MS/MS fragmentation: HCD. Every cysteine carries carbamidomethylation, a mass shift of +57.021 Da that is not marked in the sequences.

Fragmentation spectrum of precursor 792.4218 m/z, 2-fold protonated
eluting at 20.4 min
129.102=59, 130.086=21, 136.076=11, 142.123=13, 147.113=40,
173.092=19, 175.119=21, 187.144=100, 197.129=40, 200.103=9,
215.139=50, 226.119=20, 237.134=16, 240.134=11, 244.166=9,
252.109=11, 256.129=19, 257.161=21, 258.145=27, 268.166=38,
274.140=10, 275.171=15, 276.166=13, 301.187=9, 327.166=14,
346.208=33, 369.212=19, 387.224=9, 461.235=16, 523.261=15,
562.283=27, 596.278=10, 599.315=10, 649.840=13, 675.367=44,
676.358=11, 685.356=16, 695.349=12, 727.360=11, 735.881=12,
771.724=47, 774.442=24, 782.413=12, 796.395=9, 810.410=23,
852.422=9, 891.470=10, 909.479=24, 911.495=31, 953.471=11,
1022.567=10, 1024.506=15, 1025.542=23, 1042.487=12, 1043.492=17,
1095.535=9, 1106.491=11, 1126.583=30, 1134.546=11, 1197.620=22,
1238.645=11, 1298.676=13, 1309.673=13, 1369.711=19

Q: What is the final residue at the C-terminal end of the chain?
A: Lysine, symbol K.

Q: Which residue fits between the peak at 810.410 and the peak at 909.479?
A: The residue mass of valine (V) is 99.068, which matches the gap of 99.069.

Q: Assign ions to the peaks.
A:
| m/z | ion |
|---|---|
| 187.144 | a2+ |
| 129.102 | y1-H2O+ |
| 215.139 | b2+ |
| 675.367 | y6+ |
| 147.113 | y1+ |
| 197.129 | b2-H2O+ |
| 268.166 | b3-H2O+ |
| 346.208 | y3+ |
| 911.495 | y8+ |
| 1126.583 | y10+ |
| 562.283 | y5+ |
| 258.145 | y2-NH3+ |
| 909.479 | b9+ |
| 774.442 | y7+ |
| 1025.542 | y9+ |
| 810.410 | b8+ |
| 1197.620 | y11+ |
| 130.086 | y1-NH3+ |
| 257.161 | y2-H2O+ |
| 369.212 | b4-H2O+ |
| 173.092 | int(TA) |
| 1369.711 | y13+ |
| 256.129 | int(TAT-H2O) |
| 237.134 | int(HV) |
| 685.356 | y13++ |
| 461.235 | y4+ |
| 275.171 | y2+ |
| 649.840 | y12++ |
| 1298.676 | y12+ |
| 1309.673 | b13+ |
| 735.881 | y14++ |
| 782.413 | a8+ |
| 676.358 | y13-H2O++ |
| 1238.645 | b12+ |
| 252.109 | int(NH) |
| 891.470 | b9-H2O+ |
| 599.315 | y11++ |
| 1022.567 | b10+ |
| 274.140 | int(TAT) |
| 200.103 | int(AQ) |
| 387.224 | b4+ |

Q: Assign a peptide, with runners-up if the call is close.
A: LTATATNHVLTDAQK
Reliability: high, 99%
Alternative assignments: none

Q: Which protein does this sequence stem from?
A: ATP-dependent DNA helicase Q1 (RECQL, P46063), residues 253 to 267.

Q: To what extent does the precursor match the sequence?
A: Calculated m/z: 792.4230; error: -1.5 ppm.

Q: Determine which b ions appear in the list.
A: b2, b4, b8, b9, b10, b12 and b13.